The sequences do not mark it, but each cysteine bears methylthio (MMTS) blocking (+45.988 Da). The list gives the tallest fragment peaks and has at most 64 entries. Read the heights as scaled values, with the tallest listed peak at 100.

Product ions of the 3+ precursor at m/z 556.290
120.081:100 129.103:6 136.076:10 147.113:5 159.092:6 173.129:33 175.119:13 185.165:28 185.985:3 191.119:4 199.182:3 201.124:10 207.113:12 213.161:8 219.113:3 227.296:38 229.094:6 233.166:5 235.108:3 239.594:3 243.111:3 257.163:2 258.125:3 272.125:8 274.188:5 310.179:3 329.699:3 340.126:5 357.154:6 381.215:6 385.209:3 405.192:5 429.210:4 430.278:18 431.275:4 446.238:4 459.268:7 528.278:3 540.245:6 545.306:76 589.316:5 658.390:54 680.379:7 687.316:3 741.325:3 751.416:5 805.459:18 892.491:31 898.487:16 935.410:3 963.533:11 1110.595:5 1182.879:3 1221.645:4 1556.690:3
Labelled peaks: 175.119 [y1]; 274.188 [y2]; 430.278 [y3]; 545.306 [y4]; 658.390 [y5]; 329.699 [y5++]; 805.459 [y6]; 892.491 [y7]; 963.533 [y8]; 1110.595 [y9]; 201.124 [b2]; 429.210 [b4]; 257.163 [y2-NH3]; 528.278 [y4-NH3]; 540.245 [b5-NH3]; 687.316 [b6-NH3]; 173.129 [a2]; 191.119 [int. FA-CO]; 207.113 [int. SF-CO]; 219.113 [int. FA]; 229.094 [int. NN]; 235.108 [int. SF]; 243.111 [int. NQ]; 272.125 [int. DK(+27.99)]; 357.154 [int. NNQ]; 385.209 [int. IDK(+27.99)]; 120.081 [immonium F]
Likeliest peptide: SLNNQFASFIDK(+27.99)VR - high
Modified residues: formylation on K12
Chemical formula: C74H115N21O23
Intensity explained: 69%
Protein match: Keratin, type II cytoskeletal 1 (KRT1, P04264)
Location: 186-199
Species: Homo sapiens
Neutral mass: 1665.848 Da
Order not fixed by the main ion series: S1-L2

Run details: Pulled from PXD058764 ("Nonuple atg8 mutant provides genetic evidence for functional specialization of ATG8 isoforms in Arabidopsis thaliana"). Sample: Arabidopsis thaliana. Experimental condition: strain: Col-0; material: seedlings, 7-day-old; extract: streptavidin pull-down of biotinylated proteins, on-bead trypsin digest. The proteins had been digested by trypsin. The mass spectrometer used was Orbitrap Exploris 480, with HCD as the fragmentation method.